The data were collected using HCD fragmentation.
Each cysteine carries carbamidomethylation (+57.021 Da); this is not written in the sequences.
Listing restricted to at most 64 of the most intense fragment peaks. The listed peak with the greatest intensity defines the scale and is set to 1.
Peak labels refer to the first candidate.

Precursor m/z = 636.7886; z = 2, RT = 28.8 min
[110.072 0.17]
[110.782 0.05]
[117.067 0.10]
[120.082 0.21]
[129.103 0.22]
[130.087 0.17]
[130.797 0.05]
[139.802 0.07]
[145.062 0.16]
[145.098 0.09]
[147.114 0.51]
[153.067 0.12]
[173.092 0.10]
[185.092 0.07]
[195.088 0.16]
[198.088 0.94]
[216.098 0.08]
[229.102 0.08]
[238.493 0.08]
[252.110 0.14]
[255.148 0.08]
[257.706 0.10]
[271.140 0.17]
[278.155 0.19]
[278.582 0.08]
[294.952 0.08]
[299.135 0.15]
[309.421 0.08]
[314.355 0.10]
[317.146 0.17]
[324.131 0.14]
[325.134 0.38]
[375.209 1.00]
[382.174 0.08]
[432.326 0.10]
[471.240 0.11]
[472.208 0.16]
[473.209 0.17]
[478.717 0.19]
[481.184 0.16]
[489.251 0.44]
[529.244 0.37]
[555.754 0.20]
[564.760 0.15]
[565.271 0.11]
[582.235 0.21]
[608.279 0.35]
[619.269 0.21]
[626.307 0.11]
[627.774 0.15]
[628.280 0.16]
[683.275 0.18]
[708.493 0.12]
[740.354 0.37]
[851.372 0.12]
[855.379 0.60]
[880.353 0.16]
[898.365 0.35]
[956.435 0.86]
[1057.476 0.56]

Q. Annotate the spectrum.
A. Imm-H at 110.072 | a2+ at 117.067 | y1-H2O+ at 129.103 | y1-NH3+ at 130.087 | b2+ at 145.062 | internal AT-CO at 145.098 | y1+ at 147.114 | internal AT at 173.092 | b3-H2O+ at 198.088 | b3+ at 216.098 | internal PM at 229.102 | internal NH at 252.110 | y2+ at 278.155 | b4-H2O+ at 299.135 | b4+ at 317.146 | y3+ at 375.209 | y4-H2O+ at 471.240 | y8++ at 478.717 | internal DNHN at 481.184 | y4+ at 489.251 | y9++ at 529.244 | y10-H2O++ at 555.754 | y10++ at 564.760 | y11++ at 608.279 | y5+ at 626.307 | parent-H2O++ at 627.774 | parent-NH3++ at 628.280 | y6+ at 740.354 | y7+ at 855.379 | b9-H2O+ at 880.353 | b9+ at 898.365 | y8+ at 956.435 | y9+ at 1057.476

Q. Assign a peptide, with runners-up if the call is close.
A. GSATTDNHNPMK (99%)

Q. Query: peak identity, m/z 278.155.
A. m/z 278.155 is identified as y2+, representing the last 2 residues (MK), charge 1+.

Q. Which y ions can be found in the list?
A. y1, y2, y3, y4, y5, y6, y7, y8, y9, y10 and y11.

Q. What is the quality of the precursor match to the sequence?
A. From the calculated m/z, 636.7855, an error of +4.9 ppm follows.